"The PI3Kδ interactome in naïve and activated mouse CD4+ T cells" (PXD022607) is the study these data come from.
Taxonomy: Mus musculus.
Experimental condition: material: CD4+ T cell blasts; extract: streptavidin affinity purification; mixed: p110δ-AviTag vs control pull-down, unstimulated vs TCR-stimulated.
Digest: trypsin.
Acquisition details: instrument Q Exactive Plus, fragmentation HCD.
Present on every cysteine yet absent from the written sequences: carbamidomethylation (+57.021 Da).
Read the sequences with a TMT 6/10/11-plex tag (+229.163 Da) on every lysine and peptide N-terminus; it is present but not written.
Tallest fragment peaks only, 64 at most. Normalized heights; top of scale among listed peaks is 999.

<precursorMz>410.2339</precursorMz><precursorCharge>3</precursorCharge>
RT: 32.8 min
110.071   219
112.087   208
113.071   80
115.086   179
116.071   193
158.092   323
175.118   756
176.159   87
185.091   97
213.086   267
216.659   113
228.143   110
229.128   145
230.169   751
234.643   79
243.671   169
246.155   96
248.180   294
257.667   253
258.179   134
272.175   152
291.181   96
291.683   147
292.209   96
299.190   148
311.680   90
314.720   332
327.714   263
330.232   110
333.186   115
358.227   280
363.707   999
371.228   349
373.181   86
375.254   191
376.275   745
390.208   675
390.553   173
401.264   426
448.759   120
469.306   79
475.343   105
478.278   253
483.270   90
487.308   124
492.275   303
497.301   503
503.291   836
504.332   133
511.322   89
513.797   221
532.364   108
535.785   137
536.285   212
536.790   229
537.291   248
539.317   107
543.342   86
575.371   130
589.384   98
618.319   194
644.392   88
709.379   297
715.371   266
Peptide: QRPDLGSAR (near certain)
Mods: only the fixed ones | Molecular formula: C48[13C]4H90N17[15N]O16 | Calculated monoisotopic mass: 1227.6887 Da | Mass error: -7.2 ppm | Bonds covered: 8 of 8 | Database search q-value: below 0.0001 | Residues the ladder does not order: none
Peak annotations: y(1) (175.12) | y(2) (246.16) | y(3) (333.19) | y(4) (390.21) | y(5) (503.29) | y(6) (618.32) | y(7) (715.37) | b(1) (358.23) | b(2)^2+ (257.67) | b(4)^2+ (363.71) | b(6)^2+ (448.76) | b(7)^2+ (492.28) | y(1)-17 (158.09) | y(2)-18 (228.14) | y(2)-17 (229.13) | y(4)-17 (373.18) | b(2)-17 (497.30) | b(4)-17 (709.38) | b(7)-18^2+ (483.27) | a(1) (330.23) | int. PD-28 (185.09) | int. PD (213.09) | Imm-R-17 (112.09) | tag ion (230.17)